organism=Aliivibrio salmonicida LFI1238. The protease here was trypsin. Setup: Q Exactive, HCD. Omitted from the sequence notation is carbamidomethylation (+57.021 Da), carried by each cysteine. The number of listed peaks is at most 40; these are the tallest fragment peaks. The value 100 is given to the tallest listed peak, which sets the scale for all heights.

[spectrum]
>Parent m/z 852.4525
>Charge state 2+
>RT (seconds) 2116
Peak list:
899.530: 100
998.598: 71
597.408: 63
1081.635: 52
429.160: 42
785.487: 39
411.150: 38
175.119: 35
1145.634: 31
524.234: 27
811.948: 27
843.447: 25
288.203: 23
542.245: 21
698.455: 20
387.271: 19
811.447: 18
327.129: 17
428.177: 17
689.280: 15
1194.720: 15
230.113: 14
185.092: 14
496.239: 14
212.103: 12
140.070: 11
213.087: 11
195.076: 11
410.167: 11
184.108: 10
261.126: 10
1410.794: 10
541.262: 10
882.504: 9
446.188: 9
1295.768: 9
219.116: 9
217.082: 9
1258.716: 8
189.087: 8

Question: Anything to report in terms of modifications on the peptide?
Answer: Yes, the peptide bears oxidation on M6.

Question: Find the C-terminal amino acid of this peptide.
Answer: That is arginine (R).

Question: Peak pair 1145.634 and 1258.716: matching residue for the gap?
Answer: gap=113.082; residue=leucine or isoleucine (L/I); residue mass=113.084

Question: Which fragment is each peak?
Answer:
  175.119 y1 +R
  288.203 y2 +I
  387.271 y3 +V
  597.408 y5 +PI
  698.455 y6 +T
  785.487 y7 +S
  899.530 y8 +N
  998.598 y9 +V
  1145.634 y10 +M[Oxidation]
  1258.716 y11 +L
  230.113 b2 +QT
  446.188 b4 +DT
  882.504 y8-NH3
  1081.635 y10-CH4SO
  1194.720 y11-CH4SO
  1295.768 y12-CH4SO
  1410.794 y13-CH4SO
  212.103 b2-H2O
  213.087 b2-NH3
  327.129 b3-H2O
  428.177 b4-H2O
  429.160 b4-NH3
  541.262 b5-H2O
  542.245 b5-NH3
  689.280 b6-NH3
  843.447 precursor-H2O++
  189.087 internal ST
  217.082 internal TD
  261.126 internal LM[Oxidation]

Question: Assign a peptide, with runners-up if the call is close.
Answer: QTDTLM[Oxidation]VNSTPIVIR
Estimated confidence: 99%

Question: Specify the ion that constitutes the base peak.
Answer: The m/z 899.530 peak is y8, meaning the last 8 residues (NSTPIVIR), charge 1+.

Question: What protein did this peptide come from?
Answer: Exported protein (VSAL_I2192, B6EIK7), residues 91 to 105.

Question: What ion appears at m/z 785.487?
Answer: The peak at m/z 785.487 is assigned to y7, which represents the last 7 residues (STPIVIR), charge 1+.